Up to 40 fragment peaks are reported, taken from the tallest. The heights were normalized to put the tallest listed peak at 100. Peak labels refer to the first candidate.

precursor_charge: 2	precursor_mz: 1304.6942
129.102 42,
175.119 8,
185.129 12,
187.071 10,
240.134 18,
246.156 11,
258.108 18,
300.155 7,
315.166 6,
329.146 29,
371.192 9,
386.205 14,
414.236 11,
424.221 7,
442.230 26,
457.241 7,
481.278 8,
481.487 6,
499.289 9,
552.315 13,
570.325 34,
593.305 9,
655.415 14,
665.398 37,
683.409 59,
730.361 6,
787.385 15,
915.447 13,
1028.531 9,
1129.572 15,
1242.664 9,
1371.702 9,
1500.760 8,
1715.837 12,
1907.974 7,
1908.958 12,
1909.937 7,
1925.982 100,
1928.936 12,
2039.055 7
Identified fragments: y1 +R = 175.119, y2 +A = 246.156, y5 +AFE = 593.305, y6 +H = 730.361, y7 +G = 787.385, y8 +Q = 915.447, y9 +L = 1028.531, y10 +T = 1129.572, y11 +I = 1242.664, y12 +E = 1371.702, y15 +SQE = 1715.837, y17 +PL = 1925.982, y18 +I = 2039.055, b2 +IA = 185.129, b5 +AGE = 442.230, b6 +K = 570.325, b7 +I = 683.409, y17-H2O = 1907.974, y17-NH3 = 1908.958, b5-H2O = 424.221, b6-H2O = 552.315, b7-H2O = 665.398, a5 = 414.236, a7 = 655.415, int(GE) = 187.071, int(QE) = 258.108, int(GEK) = 315.166, int(AAGE) = 329.146, int(AGEK) = 386.205
Best hit: IAAGEKIPLSQEEITLQGHAFEAR
Certainty: 99%
Calculated mass: 2607.3657 Da | Precursor error: +3.1 ppm | Explained intensity: 80% | Cleavages seen: 15 of 23 | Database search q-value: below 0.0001 | Organism: Homo sapiens | Observed mass: 2607.374 Da | Order not shown by the fragments: I1-A2, A3-E5, P8-L9, S10-E12, A20-E22

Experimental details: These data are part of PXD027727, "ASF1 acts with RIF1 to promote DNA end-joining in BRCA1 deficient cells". The sample analysed here came from Homo sapiens. Conditions of this sample: strain: HEK293T; material: cells; genotype: overexpression of SFB-tagged ASF1A; treatment: bait: SFB-ASF1A; extract: tandem affinity purification. Proteins were digested with trypsin. MS instrument: Q Exactive HF | fragmentation: HCD.